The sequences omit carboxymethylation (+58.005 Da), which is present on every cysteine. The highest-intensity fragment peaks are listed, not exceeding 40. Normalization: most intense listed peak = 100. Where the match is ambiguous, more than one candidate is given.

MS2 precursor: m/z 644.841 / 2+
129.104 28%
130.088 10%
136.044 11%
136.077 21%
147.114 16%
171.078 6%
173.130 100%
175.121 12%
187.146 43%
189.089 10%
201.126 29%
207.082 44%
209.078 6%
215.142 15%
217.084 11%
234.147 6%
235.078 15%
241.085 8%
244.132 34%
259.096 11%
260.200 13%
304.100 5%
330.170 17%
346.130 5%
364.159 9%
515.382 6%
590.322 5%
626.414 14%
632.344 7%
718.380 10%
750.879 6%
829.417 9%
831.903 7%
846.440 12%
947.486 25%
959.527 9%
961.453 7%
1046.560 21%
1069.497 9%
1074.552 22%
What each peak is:
y1	147.114
y2	234.147
y5	590.322
y6	718.380
y7	846.440
y8	959.527
y9	1074.552
b2	215.142
b3	330.170
y1-H2O	129.104
y1-NH3	130.088
y7-NH3	829.417
a2	187.146
Rank 1: TLDLQQNEISK
Probability correct: 99%
Calculated monoisotopic mass: 1287.6670 Da; Precursor neutral mass: 1287.667 Da; Residues the ladder does not order: T1-L2, N7-I9

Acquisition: The analysed material came from Sus scrofa. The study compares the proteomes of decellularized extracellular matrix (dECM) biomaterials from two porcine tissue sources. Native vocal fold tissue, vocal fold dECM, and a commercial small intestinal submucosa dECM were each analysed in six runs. Conditions of this sample: material: small intestinal submucosa; treatment: decellularized (commercial). Cleaved with trypsin. The instrument used was Orbitrap Fusion.